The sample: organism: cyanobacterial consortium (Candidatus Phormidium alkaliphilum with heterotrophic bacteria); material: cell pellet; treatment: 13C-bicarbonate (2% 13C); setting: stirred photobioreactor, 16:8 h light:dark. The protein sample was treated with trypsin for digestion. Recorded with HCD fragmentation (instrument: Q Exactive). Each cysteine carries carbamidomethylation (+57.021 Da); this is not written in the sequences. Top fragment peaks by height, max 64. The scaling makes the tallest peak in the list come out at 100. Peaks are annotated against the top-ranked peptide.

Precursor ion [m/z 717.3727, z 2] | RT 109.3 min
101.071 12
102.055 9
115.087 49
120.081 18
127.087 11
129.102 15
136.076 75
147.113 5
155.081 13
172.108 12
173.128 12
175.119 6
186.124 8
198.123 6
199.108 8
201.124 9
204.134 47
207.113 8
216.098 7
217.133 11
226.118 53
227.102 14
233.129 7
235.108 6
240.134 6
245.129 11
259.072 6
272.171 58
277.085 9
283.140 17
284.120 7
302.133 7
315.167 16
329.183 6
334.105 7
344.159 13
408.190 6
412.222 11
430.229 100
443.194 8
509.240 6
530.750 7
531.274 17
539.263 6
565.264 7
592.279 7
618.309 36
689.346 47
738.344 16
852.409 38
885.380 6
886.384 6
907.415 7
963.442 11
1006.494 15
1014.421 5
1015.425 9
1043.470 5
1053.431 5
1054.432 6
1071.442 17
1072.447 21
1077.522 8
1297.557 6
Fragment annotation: Y immonium 136.08 | a2 173.13 | y1 175.12 | b2 201.12 | b3-H2O 240.13 | y2 272.17 | b4 329.18 | y9 1006.49
Best match: ISGAVGTYANLDPR
Estimated confidence: 0.90
Elemental formula: C62H100N18O21
Calculated mass: 1432.7310 Da
Intensity explained: 18%
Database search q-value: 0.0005
Precursor neutral mass: 1432.731 Da